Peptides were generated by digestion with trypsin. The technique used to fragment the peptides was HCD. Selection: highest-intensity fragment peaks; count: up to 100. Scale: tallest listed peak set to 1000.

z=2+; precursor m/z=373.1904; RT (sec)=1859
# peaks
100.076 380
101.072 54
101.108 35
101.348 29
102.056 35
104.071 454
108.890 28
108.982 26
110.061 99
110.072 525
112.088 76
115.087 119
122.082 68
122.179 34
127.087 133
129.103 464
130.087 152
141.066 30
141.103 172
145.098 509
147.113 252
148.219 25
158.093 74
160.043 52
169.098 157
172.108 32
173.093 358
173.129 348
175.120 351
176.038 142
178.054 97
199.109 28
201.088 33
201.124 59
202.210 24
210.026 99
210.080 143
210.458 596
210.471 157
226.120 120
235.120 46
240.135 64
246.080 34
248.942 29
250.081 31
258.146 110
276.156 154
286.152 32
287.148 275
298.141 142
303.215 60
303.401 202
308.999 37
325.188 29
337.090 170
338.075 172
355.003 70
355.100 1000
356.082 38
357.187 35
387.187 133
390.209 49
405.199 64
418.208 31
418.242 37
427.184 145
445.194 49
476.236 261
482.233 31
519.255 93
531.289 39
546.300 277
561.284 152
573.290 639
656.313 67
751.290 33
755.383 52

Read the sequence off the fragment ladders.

Precursor m/z 373.1904, charge 2+, neutral mass 744.366 Da.

Series: y; read from: C-terminus; start: water plus a proton (19.018):
y1 147.113: +128.095 = K
y2 276.156: +129.043 = E
y3 405.199: +129.043 = E
y4 476.236: +71.037 = A
y5 573.290: +97.054 = P
MH+ minus the last y ion: 172.08 = a gap that could be A + T

That gives <172.08>PAEEK; these steps do not settle the rest.

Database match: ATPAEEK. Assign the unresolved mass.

AT accounts for the 172.08 gap (calc. 172.085).
The peptide's calculated mass is 744.365 Da.

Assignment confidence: secure
Matched peaks: y5 = 573.290 | a2 = 145.098 | y1-H2O = 129.103 | b2 = 173.093 | y5(2+) = 287.148 | y4 = 476.236 | y1 = 147.113 | y2 = 276.156 | y1-NH3 = 130.087 | internal PAEE = 427.184 | internal PAE = 298.141 | y3-H2O = 387.187 | y2-H2O = 258.146 | y3 = 405.199 | immonium E = 102.056 | immonium K = 101.108